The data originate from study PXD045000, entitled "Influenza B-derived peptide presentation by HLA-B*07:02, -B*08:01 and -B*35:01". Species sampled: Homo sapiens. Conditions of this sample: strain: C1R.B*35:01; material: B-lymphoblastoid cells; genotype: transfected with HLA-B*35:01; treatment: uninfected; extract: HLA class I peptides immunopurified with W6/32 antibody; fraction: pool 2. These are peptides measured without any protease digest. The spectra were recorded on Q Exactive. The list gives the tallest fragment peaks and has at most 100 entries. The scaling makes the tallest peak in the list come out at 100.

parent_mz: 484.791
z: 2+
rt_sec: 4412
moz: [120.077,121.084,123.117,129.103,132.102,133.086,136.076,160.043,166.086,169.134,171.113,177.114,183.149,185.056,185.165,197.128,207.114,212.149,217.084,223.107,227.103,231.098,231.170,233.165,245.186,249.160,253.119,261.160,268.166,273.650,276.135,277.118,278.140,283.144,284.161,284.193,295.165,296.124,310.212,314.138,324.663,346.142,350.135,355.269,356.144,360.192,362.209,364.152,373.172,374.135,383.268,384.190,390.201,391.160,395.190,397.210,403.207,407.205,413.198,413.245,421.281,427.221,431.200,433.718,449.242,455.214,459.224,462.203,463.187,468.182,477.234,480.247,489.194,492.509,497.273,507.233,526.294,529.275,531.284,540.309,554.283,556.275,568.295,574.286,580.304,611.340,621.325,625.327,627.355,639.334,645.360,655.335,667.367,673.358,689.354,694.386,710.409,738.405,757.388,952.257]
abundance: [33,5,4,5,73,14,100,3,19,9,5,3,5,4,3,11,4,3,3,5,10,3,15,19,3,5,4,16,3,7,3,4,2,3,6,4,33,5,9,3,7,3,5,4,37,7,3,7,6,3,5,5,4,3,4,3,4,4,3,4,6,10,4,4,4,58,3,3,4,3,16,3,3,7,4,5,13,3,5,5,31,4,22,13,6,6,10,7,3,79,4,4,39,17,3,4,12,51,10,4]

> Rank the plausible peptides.
VPEEVLAVL
ID confidence: confident, 99%

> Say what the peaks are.
132.10 y1 | 231.17 y2 | 197.13 b2 | 455.21 b4 | 554.28 b5 | 667.37 b6 | 738.41 b7 | 169.13 a2 | 427.22 a4 | 710.41 a7 | 356.14 internal-PEE | 383.27 internal-VLAV | 568.30 internal-PEEVL | 639.33 internal-PEEVLA

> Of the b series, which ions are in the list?
b2, b4, b5, b6 and b7.

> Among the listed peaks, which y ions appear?
y1 and y2.